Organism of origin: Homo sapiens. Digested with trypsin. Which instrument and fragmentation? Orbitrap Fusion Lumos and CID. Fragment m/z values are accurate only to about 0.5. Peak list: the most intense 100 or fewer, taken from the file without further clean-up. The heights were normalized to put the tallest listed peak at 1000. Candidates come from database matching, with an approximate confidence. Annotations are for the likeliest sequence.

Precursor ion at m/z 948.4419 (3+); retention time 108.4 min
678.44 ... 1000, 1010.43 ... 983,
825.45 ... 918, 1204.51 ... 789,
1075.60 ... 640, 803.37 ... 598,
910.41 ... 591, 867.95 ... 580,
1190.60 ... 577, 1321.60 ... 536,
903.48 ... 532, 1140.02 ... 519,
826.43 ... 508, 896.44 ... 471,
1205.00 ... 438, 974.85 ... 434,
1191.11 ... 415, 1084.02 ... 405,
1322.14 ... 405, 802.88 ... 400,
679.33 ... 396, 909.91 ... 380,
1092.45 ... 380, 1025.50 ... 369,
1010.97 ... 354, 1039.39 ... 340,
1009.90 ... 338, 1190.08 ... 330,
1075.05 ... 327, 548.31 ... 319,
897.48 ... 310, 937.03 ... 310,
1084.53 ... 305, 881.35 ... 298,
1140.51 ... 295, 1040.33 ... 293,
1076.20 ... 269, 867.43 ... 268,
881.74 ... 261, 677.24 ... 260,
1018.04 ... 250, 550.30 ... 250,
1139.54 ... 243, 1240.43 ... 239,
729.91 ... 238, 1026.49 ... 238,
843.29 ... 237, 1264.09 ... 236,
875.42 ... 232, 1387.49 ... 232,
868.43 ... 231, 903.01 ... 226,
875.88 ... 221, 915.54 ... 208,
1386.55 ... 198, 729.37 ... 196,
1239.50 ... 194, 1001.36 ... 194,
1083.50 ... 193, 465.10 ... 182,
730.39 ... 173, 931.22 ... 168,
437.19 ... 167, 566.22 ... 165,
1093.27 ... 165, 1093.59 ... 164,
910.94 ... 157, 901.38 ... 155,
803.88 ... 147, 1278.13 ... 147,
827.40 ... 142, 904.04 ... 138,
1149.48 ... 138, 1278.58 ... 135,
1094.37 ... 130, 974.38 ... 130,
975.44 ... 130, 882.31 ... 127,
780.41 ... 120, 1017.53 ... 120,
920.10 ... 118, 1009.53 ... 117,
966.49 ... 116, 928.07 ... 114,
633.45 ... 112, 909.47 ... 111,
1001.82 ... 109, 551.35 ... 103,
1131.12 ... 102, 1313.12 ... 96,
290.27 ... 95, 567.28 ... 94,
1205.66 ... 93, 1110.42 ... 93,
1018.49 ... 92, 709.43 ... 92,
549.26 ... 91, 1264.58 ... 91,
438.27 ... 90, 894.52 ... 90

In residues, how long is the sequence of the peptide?
It has 20 residues.

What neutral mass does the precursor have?
Applying (m/z − 1.00728) × 3 yields 2842.304 Da.

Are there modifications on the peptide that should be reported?
Yes, it carries acetylation on the N-terminus, carbamidomethylation on C1 and a TMTpro tag on K12.

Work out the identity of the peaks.
y_2	290.27
y_3	437.19
y_4	550.30
y_5	678.44
y_6	825.45
y_7	896.44
y_8	1025.50
y_10^2+	803.37
y_11^2+	867.95
y_12^2+	903.48
y_14^2+	1017.53
y_15^2+	1075.05
y_16^2+	1140.02
y_17^2+	1190.08
y_18^2+	1264.09
y_19^2+	1321.60
y_19^3+	881.35
b_3	465.10
b_4	566.22
b_8	1039.39
b_9	1110.42
b_10	1239.50
b_11	1386.55
b_12^2+	910.41
b_13^2+	974.85
b_14^2+	1010.43
b_15^2+	1083.50
b_17^2+	1204.51
b_5-18	677.24
b_9-18	1092.45
y_4 13C	551.35
y_5 13C	679.33
y_6 13C	826.43
y_7 13C	897.48
y_8 13C	1026.49
b_9-18 13C	1093.27

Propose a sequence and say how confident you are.
[+42.0106]-C[+57.0215]DFTEDQTAEFK[+304.2071]EAFQLFDR, probability 99%

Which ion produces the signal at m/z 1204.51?
m/z 1204.51 is labelled b_17^2+, which refers to the first 17 residues (CDFTEDQTAEFKEAFQL), charge 2+.